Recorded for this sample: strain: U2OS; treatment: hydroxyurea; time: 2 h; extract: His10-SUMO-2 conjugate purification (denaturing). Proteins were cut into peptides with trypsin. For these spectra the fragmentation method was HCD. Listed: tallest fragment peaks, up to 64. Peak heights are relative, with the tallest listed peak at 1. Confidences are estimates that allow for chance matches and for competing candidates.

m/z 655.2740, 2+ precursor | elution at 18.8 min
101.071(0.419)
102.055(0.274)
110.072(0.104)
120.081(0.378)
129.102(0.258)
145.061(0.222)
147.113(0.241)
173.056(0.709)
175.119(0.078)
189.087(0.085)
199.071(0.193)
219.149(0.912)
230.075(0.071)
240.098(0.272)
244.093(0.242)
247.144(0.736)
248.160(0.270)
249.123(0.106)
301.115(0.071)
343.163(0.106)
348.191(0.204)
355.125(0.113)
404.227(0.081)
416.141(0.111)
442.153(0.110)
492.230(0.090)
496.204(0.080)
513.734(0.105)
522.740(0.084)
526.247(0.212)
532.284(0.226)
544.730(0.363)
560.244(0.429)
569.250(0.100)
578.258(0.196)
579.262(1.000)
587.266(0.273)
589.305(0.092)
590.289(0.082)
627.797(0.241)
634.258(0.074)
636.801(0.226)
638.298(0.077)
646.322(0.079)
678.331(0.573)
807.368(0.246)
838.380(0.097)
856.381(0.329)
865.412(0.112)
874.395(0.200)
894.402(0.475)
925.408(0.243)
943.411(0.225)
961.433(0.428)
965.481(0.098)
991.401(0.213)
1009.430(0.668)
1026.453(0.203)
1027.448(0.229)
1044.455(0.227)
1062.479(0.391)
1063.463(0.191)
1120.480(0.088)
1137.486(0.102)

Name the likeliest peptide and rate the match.
(carb)-EQDSEVSEDTK [0.99]

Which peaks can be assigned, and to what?
147.113: y1
248.160: y2
492.230: y4
579.262: y5
678.331: y6
807.368: y7
894.402: y8
1009.430: y9
1137.486: y10
569.250: y10²⁺
173.056: b1
301.115: b2
416.141: b3
129.102: y1-H2O
560.244: y10-H2O²⁺
145.061: a1
101.071: imm. Q
102.055: imm. E

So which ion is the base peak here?
m/z 579.262, ion y5, the last 5 residues (SEDTK), charge 1+.

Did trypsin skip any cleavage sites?
No missed cleavages.

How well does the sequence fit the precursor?
Against the calculated m/z of 655.2731, the error is +1.3 ppm.